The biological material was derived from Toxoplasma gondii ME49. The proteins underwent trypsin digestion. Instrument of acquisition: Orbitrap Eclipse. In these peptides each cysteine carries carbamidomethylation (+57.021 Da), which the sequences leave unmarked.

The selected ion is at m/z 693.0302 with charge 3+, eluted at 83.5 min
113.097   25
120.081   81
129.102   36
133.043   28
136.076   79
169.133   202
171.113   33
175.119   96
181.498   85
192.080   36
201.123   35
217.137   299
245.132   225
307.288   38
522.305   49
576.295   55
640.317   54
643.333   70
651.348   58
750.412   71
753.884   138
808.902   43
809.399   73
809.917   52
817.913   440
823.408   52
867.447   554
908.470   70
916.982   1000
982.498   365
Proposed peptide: IMVVQNIEREDVEFISR [0.99]
Modified residues: none; Chemical formula: C90H149N25O29S; Precursor error: +0.7 ppm; Matched intensity: 82%; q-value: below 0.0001; Organism: Toxoplasma gondii; Neutral mass: 2076.069 Da; Order not fixed by the main ion series: N6-I7, E8-D11, F14-I15
Fragment ions:
113.097   25 (unassigned)
120.081   81 (imm F)
129.102   36 (unassigned)
133.043   28 (unassigned)
136.076   79 (unassigned)
169.133   202 (unassigned)
171.113   33 (unassigned)
175.119   96 (y1)
181.498   85 (unassigned)
192.080   36 (unassigned)
201.123   35 (IS internal)
217.137   299 (a2)
245.132   225 (b2)
307.288   38 (unassigned)
522.305   49 (y4)
576.295   55 (unassigned)
640.317   54 (y10++)
643.333   70 (unassigned)
651.348   58 (y5)
750.412   71 (y6)
753.884   138 (y12++)
808.902   43 (y13-H2O++)
809.399   73 (y13-NH3++)
809.917   52 (unassigned)
817.913   440 (y13++)
823.408   52 (unassigned)
867.447   554 (y14++)
908.470   70 (b15++)
916.982   1000 (y15++)
982.498   365 (y16++)